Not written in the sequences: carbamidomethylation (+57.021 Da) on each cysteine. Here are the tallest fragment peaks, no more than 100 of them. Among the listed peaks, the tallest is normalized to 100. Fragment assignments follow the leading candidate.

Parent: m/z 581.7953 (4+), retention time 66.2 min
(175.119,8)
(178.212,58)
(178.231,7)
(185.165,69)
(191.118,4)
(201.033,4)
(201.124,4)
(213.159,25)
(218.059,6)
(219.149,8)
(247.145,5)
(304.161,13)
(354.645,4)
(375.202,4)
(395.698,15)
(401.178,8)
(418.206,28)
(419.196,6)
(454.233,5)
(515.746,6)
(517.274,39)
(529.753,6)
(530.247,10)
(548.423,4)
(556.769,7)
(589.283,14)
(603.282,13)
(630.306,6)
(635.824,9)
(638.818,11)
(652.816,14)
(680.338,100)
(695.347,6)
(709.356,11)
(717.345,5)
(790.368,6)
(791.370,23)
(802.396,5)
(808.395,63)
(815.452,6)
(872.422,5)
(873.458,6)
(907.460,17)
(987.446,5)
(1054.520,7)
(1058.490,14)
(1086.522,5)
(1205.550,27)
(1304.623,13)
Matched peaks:
  175.119 y1
  304.161 y2
  418.206 y3
  517.274 y4
  680.338 y5
  808.395 y6
  907.460 y7
  454.233 y7 2+
  1054.520 y8
  213.159 b2
  635.824 b11 2+
  709.356 b12 2+
  717.345 b18 3+
  401.178 y3-NH3
  791.370 y6-NH3
  395.698 y6-H2O 2+
  185.165 a2
  218.059 internal-GC
  219.149 internal-FV-CO
  247.145 internal-FV
  375.202 internal-FVQ
Peptide call: IVGCSVHK(gg)GFAFVQYVNER (very high, 99%)
Calculated monoisotopic mass: 2323.1532 Da
Precursor error: -0.5 ppm
Explained intensity: 63%
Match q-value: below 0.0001
From protein: Heterogeneous nuclear ribonucleoproteins C1/C2 (HNRNPC, P07910)
Location: 43-61
Species: Homo sapiens

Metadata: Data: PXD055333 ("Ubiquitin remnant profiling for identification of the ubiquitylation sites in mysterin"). Material from Homo sapiens was analysed. Experimental condition: strain: HEK293T; material: cells; genotype: mysterin RING finger mutant (H4014N) overexpression; extract: K-ε-GG ubiquitin remnant peptide enrichment. Protein digestion was performed with trypsin. Acquisition details: instrument Orbitrap Fusion Lumos, fragmentation HCD.